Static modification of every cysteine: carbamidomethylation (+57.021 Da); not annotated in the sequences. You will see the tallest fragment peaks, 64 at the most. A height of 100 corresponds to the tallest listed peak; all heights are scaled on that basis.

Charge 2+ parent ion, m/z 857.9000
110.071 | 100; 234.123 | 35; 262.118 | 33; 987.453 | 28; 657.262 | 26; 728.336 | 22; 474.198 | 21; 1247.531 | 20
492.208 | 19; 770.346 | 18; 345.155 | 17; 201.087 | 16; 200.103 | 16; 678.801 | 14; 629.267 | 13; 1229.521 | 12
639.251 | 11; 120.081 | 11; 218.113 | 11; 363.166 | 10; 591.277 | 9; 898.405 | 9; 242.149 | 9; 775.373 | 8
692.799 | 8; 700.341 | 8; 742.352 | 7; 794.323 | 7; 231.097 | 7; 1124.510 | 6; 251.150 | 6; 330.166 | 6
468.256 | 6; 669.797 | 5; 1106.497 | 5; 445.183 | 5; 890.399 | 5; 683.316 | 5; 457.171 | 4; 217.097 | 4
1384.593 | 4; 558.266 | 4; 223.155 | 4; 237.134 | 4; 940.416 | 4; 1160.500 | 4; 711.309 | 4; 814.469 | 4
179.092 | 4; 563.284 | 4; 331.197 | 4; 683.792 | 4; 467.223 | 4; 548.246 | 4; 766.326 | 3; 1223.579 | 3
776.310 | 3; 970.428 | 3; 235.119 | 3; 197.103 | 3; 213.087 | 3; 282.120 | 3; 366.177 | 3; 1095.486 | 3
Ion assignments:
218.113 → y2 +QA
331.197 → y3 +I
468.256 → y4 +H
775.373 → y7 +YGS
890.399 → y8 +D
987.453 → y9 +P
1124.510 → y10 +H
1223.579 → y11 +V
262.118 → b2 +NF
363.166 → b3 +T
492.208 → b4 +E
591.277 → b5 +V
728.336 → b6 +H
940.416 → b8 +PD
1160.500 → b10 +YG
1247.531 → b11 +S
1384.593 → b12 +H
692.799 → b12(2+)
200.103 → y2-H2O
201.087 → y2-NH3
970.428 → y9-NH3
1106.497 → y10-H2O
345.155 → b3-H2O
474.198 → b4-H2O
711.309 → b6-NH3
1229.521 → b11-H2O
683.792 → b12-H2O(2+)
234.123 → a2
563.284 → a5
700.341 → a6
213.087 → internal PD
223.155 → internal HI-CO
231.097 → internal TE
235.119 → internal HP
237.134 → internal VH
242.149 → internal IQ
251.150 → internal HI
282.120 → internal GSH
330.166 → internal TEV
366.177 → internal EVH
445.183 → internal YGSH
467.223 → internal TEVH
657.262 → internal PDYGSH
110.071 → imm(H)
120.081 → imm(F)
Sequence: NFTEVHPDYGSHIQA (prob. 0.99)
Modifications: none | Calculated mass: 1713.7747 Da | Precursor mass error: +6.3 ppm | Cleavages seen: 11 of 14 | Protein: Catalase (CAT, P04040) | Residues: 481-495 | Observed mass: 1713.785 Da | Residues the ladder does not order: N1-F2, Y9-G10, Q14-A15

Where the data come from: Taxonomy: Homo sapiens. Sample conditions: clinical group: histologically normal; time: adult; material: lung; extract: basic reversed-phase peptide fractionation; method: basic reversed-phase fractionation, LTQ Orbitrap Velos; fraction: 14. The spectra were recorded with HCD fragmentation.